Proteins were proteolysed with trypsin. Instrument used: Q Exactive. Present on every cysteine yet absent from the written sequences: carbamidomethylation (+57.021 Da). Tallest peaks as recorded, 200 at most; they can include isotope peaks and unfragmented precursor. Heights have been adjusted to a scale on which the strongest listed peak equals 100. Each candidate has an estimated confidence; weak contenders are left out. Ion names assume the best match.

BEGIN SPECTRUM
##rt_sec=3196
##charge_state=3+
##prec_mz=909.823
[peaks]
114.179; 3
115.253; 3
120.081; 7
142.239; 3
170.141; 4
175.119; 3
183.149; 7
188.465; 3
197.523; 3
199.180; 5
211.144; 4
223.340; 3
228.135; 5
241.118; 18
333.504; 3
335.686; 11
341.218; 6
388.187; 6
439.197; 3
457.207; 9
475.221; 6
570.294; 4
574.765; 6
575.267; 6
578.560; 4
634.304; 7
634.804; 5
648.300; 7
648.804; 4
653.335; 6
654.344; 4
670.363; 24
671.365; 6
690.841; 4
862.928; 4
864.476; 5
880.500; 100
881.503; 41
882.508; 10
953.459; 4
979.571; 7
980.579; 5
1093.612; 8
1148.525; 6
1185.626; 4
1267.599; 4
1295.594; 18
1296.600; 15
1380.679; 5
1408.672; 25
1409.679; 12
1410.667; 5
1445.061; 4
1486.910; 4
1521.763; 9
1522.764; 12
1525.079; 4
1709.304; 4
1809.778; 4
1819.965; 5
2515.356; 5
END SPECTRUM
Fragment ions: y(8) = 880.500 | y(8)+i = 881.503 | b(12) = 1408.672 | y(6) = 670.363 | b(11) = 1295.594 | b(2) = 241.118 | b(11)+i = 1296.600 | b(12)+i = 1409.679 | b(13)+i = 1522.764 | y(6)^2 = 335.686 | y(8)+2i = 882.508 | b(13) = 1521.763 | b(4)-H2O = 457.207 | y(10) = 1093.612 | immonium F = 120.081 | y(9) = 979.571 | b(11)^2 = 648.300 | internal PI-CO = 183.149 | b(10)^2+i = 575.267 | b(10) = 1148.525 | y(6)-NH3 = 653.335 | b(10)^2 = 574.765 | b(3) = 388.187 | internal LLN = 341.218 | b(4) = 475.221 | y(6)+i = 671.365 | a(12) = 1380.679 | internal LN = 228.135 | y(9)+i = 980.579 | b(5)-H2O = 570.294 | a(11) = 1267.599 | internal PI = 211.144 | y(6)-NH3+i = 654.344 | b(11)^2+i = 648.804 | y(1) = 175.119
What it could be:
  (+26.02)-VDFSLSSDRDFILLNVPIPQAQAR: 0.85
  anything else: 0.15
Monoisotopic mass: 2726.4392 Da
Share of listed intensity explained: 81%
Backbone bonds with an ion: 12 of 23
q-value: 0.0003
Order not fixed by the main ion series: V1-D2, L5-D10, P17-I18, P19-A23